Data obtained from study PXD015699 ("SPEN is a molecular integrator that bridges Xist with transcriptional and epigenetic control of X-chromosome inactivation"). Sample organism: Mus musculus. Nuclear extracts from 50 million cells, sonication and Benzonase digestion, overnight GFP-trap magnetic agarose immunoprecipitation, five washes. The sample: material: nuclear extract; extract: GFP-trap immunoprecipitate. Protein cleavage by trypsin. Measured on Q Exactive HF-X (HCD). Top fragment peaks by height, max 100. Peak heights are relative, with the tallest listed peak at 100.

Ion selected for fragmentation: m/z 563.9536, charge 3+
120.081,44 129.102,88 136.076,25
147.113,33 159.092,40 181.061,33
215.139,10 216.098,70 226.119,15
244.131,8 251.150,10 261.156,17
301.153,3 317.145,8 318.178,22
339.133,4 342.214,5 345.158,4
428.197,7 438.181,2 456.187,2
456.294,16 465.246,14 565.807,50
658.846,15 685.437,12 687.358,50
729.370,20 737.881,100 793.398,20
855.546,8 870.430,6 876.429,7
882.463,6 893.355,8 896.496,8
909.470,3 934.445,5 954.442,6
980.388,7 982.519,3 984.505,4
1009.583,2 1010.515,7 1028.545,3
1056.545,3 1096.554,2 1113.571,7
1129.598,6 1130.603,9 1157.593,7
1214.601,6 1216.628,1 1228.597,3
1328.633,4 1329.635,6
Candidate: SQTGWPR[Methyl]GVNQFGNK - 75%
Fragment matches:
  737.881 y13++
  129.102 y1-H2O
  216.098 b2
  565.807 y10++
  687.358 y12++
  120.081 immonium F
  159.092 immonium W
  147.113 y1
  318.178 y3
  793.398 y14-NH3++
  729.370 y13-NH3++
  261.156 y2
  658.846 y11++
  465.246 y4
  1130.603 y10
  244.131 y2-NH3
  317.145 b3
  1113.571 y10-NH3
  345.158 int. TGW
  301.153 y3-NH3